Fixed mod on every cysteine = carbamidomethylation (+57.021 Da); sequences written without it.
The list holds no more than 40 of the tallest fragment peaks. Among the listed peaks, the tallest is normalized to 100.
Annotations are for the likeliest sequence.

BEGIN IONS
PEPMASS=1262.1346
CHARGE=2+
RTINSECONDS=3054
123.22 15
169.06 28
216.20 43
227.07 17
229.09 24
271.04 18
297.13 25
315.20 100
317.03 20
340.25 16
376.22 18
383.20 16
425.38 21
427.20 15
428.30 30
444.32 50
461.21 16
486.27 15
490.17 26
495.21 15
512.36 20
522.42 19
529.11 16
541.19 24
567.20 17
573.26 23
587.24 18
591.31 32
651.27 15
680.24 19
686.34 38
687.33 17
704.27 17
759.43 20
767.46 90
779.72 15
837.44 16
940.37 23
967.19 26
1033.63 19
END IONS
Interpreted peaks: y4 at 428.30; y7 at 767.46; y17 2+ at 967.19; b2 at 216.20; b4 at 444.32; b5 at 591.31; b6 at 704.27; b4-NH3 at 427.20; b5-H2O at 573.26; b6-H2O at 686.34; b3-H2O or y3-H2O at 297.13; y3 or b3 at 315.20
Peptide call: NTVEFLPNYDGTEYIPEILPAK, probability 0.90
Chemical formula: C117H175N25O37 | Calculated mass: 2522.2581 Da | Precursor error: -1.4 ppm | Explained intensity: 48% | Bonds covered: 6 of 21 | Source protein: DNA gyrase subunit A (gyrA, P57277) | Location: 141-162 | Neutral mass: 2522.255 Da

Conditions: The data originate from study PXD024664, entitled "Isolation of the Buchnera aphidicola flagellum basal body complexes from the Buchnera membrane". Biological source: Buchnera aphidicola str. APS (Acyrthosiphon pisum). Sample conditions: strain: APS (symbiont of Acyrthosiphon pisum); material: Buchnera cells isolated from pea aphids; host: Acyrthosiphon pisum line LSR1, 4th instar. Digestion enzyme: trypsin. Measured on Orbitrap Fusion. Fragment m/z values are accurate only to about 0.5.